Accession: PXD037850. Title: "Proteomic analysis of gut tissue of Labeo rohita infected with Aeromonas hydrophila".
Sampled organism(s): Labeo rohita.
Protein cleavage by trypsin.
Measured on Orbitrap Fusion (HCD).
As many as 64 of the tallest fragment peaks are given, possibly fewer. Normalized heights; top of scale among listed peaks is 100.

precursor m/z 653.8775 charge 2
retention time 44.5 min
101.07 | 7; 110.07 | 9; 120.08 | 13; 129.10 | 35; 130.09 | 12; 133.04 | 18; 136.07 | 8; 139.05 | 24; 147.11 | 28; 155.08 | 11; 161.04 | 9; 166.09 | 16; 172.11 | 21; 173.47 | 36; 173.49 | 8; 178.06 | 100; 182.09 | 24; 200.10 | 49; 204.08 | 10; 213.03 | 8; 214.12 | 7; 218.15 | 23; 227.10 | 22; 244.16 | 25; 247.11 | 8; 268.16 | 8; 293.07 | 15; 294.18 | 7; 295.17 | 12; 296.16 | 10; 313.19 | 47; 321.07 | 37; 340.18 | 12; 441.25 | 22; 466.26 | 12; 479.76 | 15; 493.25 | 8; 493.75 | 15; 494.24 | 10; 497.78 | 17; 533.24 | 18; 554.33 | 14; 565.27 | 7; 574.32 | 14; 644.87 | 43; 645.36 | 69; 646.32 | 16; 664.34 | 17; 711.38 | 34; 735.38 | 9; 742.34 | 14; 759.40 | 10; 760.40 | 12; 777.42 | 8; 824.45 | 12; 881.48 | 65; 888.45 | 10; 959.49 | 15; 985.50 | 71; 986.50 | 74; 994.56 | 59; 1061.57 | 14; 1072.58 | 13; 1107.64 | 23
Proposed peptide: QAILGIHNEIAK (prob. 99%)
Error: -0.0 ppm; Explained intensity: 50%; Bonds covered: 8 of 11; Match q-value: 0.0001; Protein: Alpha-actinin-1 (H4Q32_009431, A0ABQ8M520); Position in protein: 626-637; Organism: Labeo rohita
Explained peaks: 645.36 p-17^2 | 881.48 y8 | 994.56 y9 | 200.10 b2 | 313.19 b3 | 644.87 p-18^2 | 129.10 y1-18 | 711.38 y6 | 147.11 y1 | 182.09 b2-18 | 218.15 y2 | 1107.64 y10 | 441.25 y8^2 | 172.11 a2 | 497.78 y9^2 | 479.76 b9-18^2 | 959.49 b9-17 | 554.33 y10^2 | 574.32 y5 | 1072.58 b10-17 | 130.09 y1-17 | 295.17 b3-18 | 824.45 y7 | 466.26 b5-17 | 296.16 b3-17 | 110.07 Imm-H | 101.07 a1
Probable second peptide in the scan: C[Carbamidomethyl]C[Carbamidomethyl]PEIIC[Carbamidomethyl]EPK, charge 2, m/z 653.28; its peaks: 244.16 y2 | 321.07 b2 | 533.24 y4 | 646.32 y5 | 759.40 y6 | 888.45 y7 | 985.50 y8